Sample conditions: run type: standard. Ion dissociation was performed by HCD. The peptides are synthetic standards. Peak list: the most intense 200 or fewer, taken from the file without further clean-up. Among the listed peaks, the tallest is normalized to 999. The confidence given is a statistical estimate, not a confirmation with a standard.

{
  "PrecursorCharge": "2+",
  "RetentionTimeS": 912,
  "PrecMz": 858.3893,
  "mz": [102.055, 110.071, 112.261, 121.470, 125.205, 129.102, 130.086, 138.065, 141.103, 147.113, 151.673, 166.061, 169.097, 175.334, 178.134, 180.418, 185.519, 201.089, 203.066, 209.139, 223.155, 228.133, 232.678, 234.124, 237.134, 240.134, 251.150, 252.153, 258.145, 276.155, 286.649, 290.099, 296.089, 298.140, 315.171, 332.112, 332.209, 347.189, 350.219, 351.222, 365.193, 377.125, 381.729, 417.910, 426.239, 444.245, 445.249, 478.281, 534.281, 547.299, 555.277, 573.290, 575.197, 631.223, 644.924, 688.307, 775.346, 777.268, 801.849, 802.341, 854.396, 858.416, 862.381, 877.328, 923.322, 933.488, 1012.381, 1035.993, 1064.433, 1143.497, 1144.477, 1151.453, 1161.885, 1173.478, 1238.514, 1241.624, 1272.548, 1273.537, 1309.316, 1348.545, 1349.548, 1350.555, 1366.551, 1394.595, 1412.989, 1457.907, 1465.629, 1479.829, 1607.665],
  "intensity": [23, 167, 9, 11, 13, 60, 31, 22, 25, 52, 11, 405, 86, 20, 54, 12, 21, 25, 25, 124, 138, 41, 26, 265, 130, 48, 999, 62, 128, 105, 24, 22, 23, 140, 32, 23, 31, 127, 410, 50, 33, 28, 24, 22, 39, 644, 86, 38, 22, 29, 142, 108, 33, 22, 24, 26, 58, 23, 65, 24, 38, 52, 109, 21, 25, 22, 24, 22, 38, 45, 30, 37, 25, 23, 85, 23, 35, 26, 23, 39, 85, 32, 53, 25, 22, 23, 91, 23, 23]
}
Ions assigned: 147.113 = y1 +K; 276.155 = y2 +E; 347.189 = y3 +A; 444.245 = y4 +P; 573.290 = y5 +E; 688.307 = y6 +D; 775.346 = y7 +S; 862.381 = y8 +S; 1064.433 = y10 +SD; 1151.453 = y11 +S; 1238.514 = y12 +S; 1366.551 = y13 +Q; 1465.629 = y14 +V; 801.849 = y15++ +H; 251.150 = b2 +IH; 350.219 = b3 +V; 478.281 = b4 +Q; 854.396 = b8; 1143.497 = b11 +SSD; 1272.548 = b12 +E; 129.102 = y1-H2O; 130.086 = y1-NH3; 258.145 = y2-H2O; 426.239 = y4-H2O; 555.277 = y5-H2O; 1348.545 = y13-H2O; 1349.548 = y13-NH3; 332.209 = b3-H2O; 547.299 = b5-H2O; 223.155 = a2; 141.103 = PA-CO internal; 169.097 = PA internal; 201.089 = AE internal; 203.066 = SD internal; 209.139 = HV-CO internal; 228.133 = VQ internal; 237.134 = HV internal; 290.099 = SSD internal; 298.140 = EPA internal; 365.193 = HVQ internal; 102.055 = Imm-E; 110.071 = Imm-H; 252.153 = b2 isotope; 351.222 = b3 isotope; 445.249 = y4 isotope; 1350.555 = y13-NH3 isotope
Hits:
1) IHVQSSSDSSDEPAEK, 0.99
Modifications: none | Monoisotopic mass: 1714.7646 Da | Precursor mass error: -0.3 ppm | Matched intensity: 75%